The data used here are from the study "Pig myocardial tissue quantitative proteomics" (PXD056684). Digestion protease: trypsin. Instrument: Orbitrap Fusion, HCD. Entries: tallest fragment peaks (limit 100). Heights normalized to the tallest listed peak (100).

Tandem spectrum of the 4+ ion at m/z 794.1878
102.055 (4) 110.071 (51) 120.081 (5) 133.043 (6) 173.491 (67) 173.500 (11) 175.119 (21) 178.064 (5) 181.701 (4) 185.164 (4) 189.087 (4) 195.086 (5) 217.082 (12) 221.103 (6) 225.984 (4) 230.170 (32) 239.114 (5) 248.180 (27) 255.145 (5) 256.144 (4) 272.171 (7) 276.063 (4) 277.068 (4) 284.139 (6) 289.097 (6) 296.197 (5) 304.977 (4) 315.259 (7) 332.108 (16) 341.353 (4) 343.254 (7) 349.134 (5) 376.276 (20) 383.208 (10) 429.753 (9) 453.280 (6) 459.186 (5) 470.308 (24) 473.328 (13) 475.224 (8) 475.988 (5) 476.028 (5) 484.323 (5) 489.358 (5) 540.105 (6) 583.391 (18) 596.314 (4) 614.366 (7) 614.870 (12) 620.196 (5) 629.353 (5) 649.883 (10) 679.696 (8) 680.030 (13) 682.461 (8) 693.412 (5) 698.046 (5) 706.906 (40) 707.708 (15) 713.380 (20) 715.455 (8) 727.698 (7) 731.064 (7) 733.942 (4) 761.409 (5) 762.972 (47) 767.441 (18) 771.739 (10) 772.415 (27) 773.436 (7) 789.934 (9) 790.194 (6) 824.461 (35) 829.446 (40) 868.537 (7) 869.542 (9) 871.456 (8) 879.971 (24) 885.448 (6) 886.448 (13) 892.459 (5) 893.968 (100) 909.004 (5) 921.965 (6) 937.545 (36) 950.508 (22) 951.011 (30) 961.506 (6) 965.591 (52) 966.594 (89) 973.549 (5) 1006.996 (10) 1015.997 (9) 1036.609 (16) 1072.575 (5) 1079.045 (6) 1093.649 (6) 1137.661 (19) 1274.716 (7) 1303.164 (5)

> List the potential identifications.
(+229.16)-LGTIRPSSSVANMNEIHTVLGPGEVLPR 99%

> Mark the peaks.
{"E immonium": 102.055, "H immonium": 110.071, "y1": 175.119, "cleaved tag": 230.170, "y2-NH3": 255.145, "y2": 272.171, "a1": 315.259, "b1": 343.254, "a3": 473.328, "y4": 484.323, "b10++": 614.366, "y12-NH3++": 629.353, "b11++": 649.883, "b17+++": 679.696, "b17+++ iso1": 680.030, "b12++": 706.906, "b18+++": 713.380, "y7": 767.441, "precursor-NH3++++": 789.934, "y8": 824.461, "b14++": 829.446, "b15-NH3++": 885.448, "b15++": 893.968, "y9": 937.545, "b16++": 950.508, "b16++ iso1": 951.011, "y10": 1036.609, "y11": 1137.661, "y12": 1274.716}

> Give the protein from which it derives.
Tubulointerstitial nephritis antigen-like isoform 1 (A0A480Z722), residues 178 to 205; the same sequence is also encoded elsewhere (other genes: 3).